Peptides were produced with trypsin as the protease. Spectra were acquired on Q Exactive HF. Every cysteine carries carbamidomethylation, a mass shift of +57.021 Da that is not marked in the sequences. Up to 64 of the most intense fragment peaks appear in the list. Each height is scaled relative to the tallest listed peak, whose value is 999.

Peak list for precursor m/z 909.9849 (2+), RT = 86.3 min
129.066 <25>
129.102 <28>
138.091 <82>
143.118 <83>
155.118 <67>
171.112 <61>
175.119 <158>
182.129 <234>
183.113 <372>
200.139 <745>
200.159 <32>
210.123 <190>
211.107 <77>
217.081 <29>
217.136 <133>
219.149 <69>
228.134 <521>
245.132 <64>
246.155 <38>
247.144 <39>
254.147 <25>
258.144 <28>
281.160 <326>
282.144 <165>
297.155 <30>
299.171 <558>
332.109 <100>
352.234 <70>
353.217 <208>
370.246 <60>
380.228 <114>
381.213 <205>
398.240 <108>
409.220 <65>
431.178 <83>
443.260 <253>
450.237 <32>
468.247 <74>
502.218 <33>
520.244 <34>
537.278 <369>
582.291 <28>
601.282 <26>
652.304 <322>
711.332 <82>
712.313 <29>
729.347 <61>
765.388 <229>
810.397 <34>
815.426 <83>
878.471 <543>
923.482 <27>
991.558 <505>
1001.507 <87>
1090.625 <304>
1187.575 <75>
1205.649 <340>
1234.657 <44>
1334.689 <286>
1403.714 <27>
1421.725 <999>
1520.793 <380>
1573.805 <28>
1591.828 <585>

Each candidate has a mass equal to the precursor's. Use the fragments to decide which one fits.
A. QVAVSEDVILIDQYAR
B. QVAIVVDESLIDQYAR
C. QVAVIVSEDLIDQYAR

QVAVSEDVILIDQYAR, listed as A. b and y ions that find a matching peak: 19 for A, 12 for B and 14 for C.

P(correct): 0.99
Labelled peaks:
int(VA-28): 143.118
int(VA): 171.112
y1: 175.119
a2: 200.139
b2-18: 210.123
b2-17: 211.107
int(SE): 217.081
b2: 228.134
y2: 246.155
int(AVS): 258.144
b3-18: 281.160
b3-17: 282.144
b3: 299.171
int(SED): 332.109
a4: 370.246
b4-18: 380.228
b4-17: 381.213
b4: 398.240
y3: 409.220
int(VSED): 431.178
b5-17: 468.247
y4: 537.278
y5: 652.304
b7-18: 711.332
b7-17: 712.313
b7: 729.347
y6: 765.388
b8-18: 810.397
y7: 878.471
b9-18: 923.482
y8: 991.558
y9: 1090.625
y10: 1205.649
y11: 1334.689
y12-18: 1403.714
y12: 1421.725
y13: 1520.793
b14: 1573.805
y14: 1591.828